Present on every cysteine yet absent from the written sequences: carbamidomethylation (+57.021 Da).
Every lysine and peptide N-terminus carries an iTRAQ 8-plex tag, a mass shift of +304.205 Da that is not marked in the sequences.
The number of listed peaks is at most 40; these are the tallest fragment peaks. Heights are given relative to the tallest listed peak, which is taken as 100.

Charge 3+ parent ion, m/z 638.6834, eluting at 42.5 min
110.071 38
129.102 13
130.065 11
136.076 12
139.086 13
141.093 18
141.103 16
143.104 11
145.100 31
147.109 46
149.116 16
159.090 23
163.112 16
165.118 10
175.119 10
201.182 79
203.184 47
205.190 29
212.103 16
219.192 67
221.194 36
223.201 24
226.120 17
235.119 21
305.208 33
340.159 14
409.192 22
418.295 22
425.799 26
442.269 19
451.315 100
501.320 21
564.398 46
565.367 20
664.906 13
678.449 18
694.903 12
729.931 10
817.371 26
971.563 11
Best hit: HMEDWIPHLK, probability 0.90
Formula: C74[13C]14H136N22[15N]2O21S | Calculated monoisotopic mass: 1913.0443 Da | Order not fixed by the main ion series: M2-D4, W5-H8
Identified fragments:
immonium H: 110.071
immonium W: 159.090
intact tag: 305.208
b4^2+: 409.192
b1: 442.269
y1: 451.315
y2: 564.398
b4: 817.371

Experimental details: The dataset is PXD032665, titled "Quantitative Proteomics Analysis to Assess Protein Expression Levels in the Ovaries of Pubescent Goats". The sample was obtained from Capra hircus. Sample details: strain: Anhui white goat; material: ovary; itraq mix: prepubertal and pubertal ovaries. Digestion of the proteins employed trypsin. MS used: Q Exactive HF.